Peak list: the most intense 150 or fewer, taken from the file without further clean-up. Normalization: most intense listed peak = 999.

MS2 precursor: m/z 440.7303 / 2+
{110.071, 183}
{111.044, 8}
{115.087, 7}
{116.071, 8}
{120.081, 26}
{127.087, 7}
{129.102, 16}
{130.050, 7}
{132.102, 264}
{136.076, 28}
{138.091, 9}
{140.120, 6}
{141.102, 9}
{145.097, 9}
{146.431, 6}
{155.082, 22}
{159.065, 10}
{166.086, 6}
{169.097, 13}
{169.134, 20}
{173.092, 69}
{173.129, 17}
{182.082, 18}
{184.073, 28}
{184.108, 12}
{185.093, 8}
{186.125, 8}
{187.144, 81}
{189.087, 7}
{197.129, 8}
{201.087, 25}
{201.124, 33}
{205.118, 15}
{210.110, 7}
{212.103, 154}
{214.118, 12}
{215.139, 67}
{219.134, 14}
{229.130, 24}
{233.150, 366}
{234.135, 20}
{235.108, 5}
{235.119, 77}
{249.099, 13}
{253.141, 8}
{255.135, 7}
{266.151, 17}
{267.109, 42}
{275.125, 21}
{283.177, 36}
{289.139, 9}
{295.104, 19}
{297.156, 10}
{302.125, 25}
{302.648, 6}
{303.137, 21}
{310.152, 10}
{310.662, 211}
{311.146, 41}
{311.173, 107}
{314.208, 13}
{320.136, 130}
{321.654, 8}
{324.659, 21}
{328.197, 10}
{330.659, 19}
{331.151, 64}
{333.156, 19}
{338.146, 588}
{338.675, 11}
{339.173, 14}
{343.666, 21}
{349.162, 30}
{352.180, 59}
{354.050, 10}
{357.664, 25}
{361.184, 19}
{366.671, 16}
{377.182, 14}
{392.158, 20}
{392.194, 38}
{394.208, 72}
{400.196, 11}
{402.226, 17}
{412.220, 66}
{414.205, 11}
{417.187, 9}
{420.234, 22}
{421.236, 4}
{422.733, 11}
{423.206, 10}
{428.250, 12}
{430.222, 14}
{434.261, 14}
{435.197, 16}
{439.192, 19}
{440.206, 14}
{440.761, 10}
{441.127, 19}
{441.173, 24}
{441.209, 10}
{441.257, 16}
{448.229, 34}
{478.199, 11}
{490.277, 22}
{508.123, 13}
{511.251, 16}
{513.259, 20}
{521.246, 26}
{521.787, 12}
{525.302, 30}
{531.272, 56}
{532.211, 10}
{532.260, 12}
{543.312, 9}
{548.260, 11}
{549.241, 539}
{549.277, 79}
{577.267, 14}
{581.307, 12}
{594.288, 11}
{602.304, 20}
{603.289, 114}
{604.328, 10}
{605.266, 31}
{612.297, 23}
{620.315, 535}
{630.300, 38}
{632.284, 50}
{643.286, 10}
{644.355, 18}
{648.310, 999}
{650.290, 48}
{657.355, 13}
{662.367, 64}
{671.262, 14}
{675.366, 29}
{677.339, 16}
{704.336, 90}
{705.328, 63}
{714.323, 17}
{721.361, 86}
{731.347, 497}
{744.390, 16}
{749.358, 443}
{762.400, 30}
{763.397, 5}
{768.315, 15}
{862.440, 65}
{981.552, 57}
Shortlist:
1. AEHPNVTL (0.99)
Mods: none
Formula: C38H61N11O13
Monoisotopic mass: 879.4450 Da
Error: +1.2 ppm
Matched intensity: 69%
Bonds covered: 6 of 7
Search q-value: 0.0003
Precursor neutral mass: 879.446 Da
Peak annotations: b6 648.310; b3 338.146; b5 549.241; a6 620.315; b7-H2O 731.347; b7 749.358; y2 233.150; y1 132.102; imm(H) 110.071; int(PN) 212.103; b3-H2O 320.136; int(PNV) 311.173; a7 721.361; int(HP) 235.119; a2 173.092; y2-H2O 215.139; int(PNVT) 412.220; y6-H2O 662.367; int(EH) 267.109; b6-H2O 630.300; int(HPNV) 448.229; int(VT) 201.124; int(HPN) 349.162; y5-H2O 525.302; a5 521.246; b2 201.087; b5²⁺ 275.125; b6²⁺ 324.659; int(VT-CO) 173.129; b7-NH3²⁺ 366.671; b4 435.197; int(EH-H2O) 249.099; y3-H2O 314.208; int(NV) 214.118; int(PN-CO) 184.108; y4-H2O 428.250; b5-NH3 532.211; a3 310.152; y5 543.312; b4-H2O 417.187; int(NV-CO) 186.125

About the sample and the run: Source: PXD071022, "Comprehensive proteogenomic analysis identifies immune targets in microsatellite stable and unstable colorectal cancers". The origin of the sample is Homo sapiens. Experimental condition: material: primary tumor tissue (large intestine); clinical group: colorectal adenocarcinoma; extract: HLA class I peptides (W6/32 immunoprecipitation). No protease step here; the peptides were measured undigested. Measurements were performed with Orbitrap Ascend as the instrument.